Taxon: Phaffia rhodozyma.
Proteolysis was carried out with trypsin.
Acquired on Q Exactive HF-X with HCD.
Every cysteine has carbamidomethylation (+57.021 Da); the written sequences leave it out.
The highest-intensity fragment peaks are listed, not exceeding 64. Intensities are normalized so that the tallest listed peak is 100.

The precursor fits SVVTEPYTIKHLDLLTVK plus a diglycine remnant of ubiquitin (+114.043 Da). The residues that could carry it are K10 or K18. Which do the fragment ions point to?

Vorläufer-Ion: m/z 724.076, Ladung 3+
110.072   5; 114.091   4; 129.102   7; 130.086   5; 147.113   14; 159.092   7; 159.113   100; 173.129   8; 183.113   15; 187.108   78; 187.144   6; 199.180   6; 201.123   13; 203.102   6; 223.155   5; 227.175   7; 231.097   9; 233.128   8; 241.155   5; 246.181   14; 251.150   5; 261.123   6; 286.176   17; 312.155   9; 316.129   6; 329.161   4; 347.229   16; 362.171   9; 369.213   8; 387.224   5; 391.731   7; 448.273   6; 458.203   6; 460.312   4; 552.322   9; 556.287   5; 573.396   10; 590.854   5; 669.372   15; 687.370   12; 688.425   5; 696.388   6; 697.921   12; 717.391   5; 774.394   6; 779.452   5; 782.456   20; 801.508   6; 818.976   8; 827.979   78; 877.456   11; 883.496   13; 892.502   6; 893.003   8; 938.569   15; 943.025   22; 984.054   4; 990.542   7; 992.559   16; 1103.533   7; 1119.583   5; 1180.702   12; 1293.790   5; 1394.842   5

K10 accounts for y2 at 246.181, y3 at 347.229 and y8 at 938.569, which K18 cannot do. K10 carries the modification: SVVTEPYTIK[+114.0429]HLDLLTVK.

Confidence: 0.99
Peak assignments: {"147.11": "y1 +K", "246.18": "y2 +V", "347.23": "y3 +T", "460.31": "y4 +L", "573.40": "y5 +L", "688.43": "y6 +D", "801.51": "y7 +L", "938.57": "y8 +H", "1180.70": "y9 +K[+114.0429]", "590.85": "y9²⁺", "1293.79": "y10 +I", "1394.84": "y11 +T", "697.92": "y11²⁺", "779.45": "y12²⁺ +Y", "827.98": "y13²⁺ +P", "892.50": "y14²⁺ +E", "943.03": "y15²⁺ +T", "992.56": "y16²⁺ +V", "187.11": "b2 +SV", "286.18": "b3 +V", "387.22": "b4 +T", "129.10": "y1-H2O", "130.09": "y1-NH3", "818.98": "y13-H2O²⁺", "883.50": "y14-H2O²⁺", "984.05": "y16-NH3²⁺", "369.21": "b4-H2O", "159.11": "a2", "173.13": "VT-CO internal", "183.11": "VT-H2O internal", "199.18": "LL-CO internal", "201.12": "VT internal", "203.10": "TE-CO internal", "227.18": "LL internal", "231.10": "TE internal", "233.13": "PY-CO internal", "261.12": "PY internal", "362.17": "PYT internal", "717.39": "PYTIK[+114.0429] internal", "110.07": "Imm-H", "893.00": "y14²⁺+i"}
Apparently also in the isolation window: HIAAYLLLATGGNTSPSAADVK, charge 3, m/z 724.05; its peaks: b2 251.15, b5 556.29, b6 669.37, y7 687.37, y8 774.39, b7 782.46, y12 1103.53